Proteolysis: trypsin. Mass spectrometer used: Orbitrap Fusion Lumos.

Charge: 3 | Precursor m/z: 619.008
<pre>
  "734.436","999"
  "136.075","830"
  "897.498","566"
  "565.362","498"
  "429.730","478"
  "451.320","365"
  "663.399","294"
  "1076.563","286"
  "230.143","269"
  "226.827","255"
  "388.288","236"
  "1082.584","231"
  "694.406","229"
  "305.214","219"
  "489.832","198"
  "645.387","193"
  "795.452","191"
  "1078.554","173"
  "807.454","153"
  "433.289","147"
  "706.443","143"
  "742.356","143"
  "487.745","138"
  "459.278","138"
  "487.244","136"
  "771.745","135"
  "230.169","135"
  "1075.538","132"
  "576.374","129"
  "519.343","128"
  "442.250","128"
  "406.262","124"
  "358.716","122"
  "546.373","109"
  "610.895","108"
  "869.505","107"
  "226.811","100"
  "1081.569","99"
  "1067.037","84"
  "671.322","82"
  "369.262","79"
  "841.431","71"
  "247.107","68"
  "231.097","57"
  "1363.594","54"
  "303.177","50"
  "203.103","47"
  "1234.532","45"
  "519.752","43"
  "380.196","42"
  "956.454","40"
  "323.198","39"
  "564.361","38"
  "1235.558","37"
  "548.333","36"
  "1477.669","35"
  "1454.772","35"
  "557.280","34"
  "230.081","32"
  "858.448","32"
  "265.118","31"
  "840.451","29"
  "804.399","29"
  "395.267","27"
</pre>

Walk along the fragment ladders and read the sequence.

The precursor appears at m/z 619.008 with charge 3+; its neutral mass is 1854.002 Da.

y ladder (C-terminus first), start = water + proton (19.018):
y1 451.320: +432.302 = K(+304.21)
y2 565.362: +114.042 = N
y3 694.406: +129.044 = E
y4 795.452: +101.046 = T
Going from the last y ion to the whole peptide (MH+): 1059.56 = an open gap

b ladder, starting at 1.007 for a proton, read from the N-terminus:
b1 406.262: +405.255 = T with the terminal +304.21
b2 519.343: +113.081 = L/I
b4 663.399: +144.056 = possibly G + S
b5 734.436: +71.037 = A
b6 897.498: +163.062 = Y

Across the two ladders, b 897.498 to the complement of y 795.452: 163.07 = Y

Result: (tmtpro)-TL[144.056 Da]AYYTENK(tmtpro), incomplete where a mass is shown. I and L are not distinguished.

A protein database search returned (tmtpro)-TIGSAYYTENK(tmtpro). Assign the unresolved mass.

144.056 = GS (calculated 144.053)
Peptide mass: 1854.002 Da (calculated).

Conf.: confident, 99%
Explained peaks:
imm Y: 136.075
internal TE-CO: 203.103
internal TE: 231.097
internal YT-H2O: 247.107
internal YT: 265.118
tag ion: 305.214
b1: 406.262
y1: 451.320
b2: 519.343
y2-NH3: 548.333
y2: 565.362
b4-H2O: 645.387
b4: 663.399
y3: 694.406
a5: 706.443
b5: 734.436
y4: 795.452
a6: 869.505
b6: 897.498